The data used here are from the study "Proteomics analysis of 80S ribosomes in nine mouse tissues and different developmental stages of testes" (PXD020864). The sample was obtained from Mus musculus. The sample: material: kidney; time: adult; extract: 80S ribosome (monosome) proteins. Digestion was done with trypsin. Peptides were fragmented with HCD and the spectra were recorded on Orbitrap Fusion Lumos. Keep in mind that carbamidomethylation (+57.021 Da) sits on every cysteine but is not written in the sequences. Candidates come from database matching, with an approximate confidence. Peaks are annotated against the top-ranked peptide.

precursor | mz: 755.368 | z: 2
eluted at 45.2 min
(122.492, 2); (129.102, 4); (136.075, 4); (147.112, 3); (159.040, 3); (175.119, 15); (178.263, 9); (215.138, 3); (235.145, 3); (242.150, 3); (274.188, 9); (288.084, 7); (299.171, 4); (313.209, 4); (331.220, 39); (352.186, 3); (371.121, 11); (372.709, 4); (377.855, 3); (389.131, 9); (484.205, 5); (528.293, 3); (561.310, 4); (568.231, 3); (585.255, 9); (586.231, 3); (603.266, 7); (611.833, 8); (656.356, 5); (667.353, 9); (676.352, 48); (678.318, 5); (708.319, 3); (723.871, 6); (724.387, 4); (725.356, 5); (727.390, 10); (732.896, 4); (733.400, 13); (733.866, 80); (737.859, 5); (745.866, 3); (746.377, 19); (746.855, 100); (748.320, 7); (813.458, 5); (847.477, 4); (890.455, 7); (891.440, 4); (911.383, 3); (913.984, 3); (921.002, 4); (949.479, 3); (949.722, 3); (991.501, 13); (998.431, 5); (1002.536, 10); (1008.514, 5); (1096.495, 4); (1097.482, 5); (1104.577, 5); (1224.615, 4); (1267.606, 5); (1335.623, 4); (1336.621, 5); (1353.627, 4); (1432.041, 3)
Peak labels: 175.119 (y1 +R), 331.220 (y2 +R), 372.709 (y6++), 1008.514 (y8 +TY), 561.310 (y9++ +L), 611.833 (y10++ +T), 676.352 (y11++ +E), 159.040 (b1 +[+43.0058]-D), 288.084 (b2 +E), 389.131 (b3 +T), 603.266 (b5 +LT), 1335.623 (b11), 313.209 (y2-H2O), 528.293 (y4-NH3), 656.356 (y5-NH3), 727.390 (y6-NH3), 890.455 (y7-NH3), 991.501 (y8-NH3), 1104.577 (y9-NH3), 667.353 (y11-H2O++), 371.121 (b3-H2O), 484.205 (b4-H2O), 585.255 (b5-H2O), 748.320 (b6-H2O), 746.855 (parent-NH3++), 215.138 (internal-TL), 299.171 (internal-AQV), 136.075 (Imm-Y), 1336.621 (b11 isotope)
Peptide call: [+43.0058]-DETLTYAQVDRR - 0.90
Theoretical neutral mass: 1508.7219 Da | Bond coverage: 8 of 11 | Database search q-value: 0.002 | Protein: Long-chain fatty acid transport protein 2 (Slc27a2, O35488) | Location: 76-87 | Organism: Mus musculus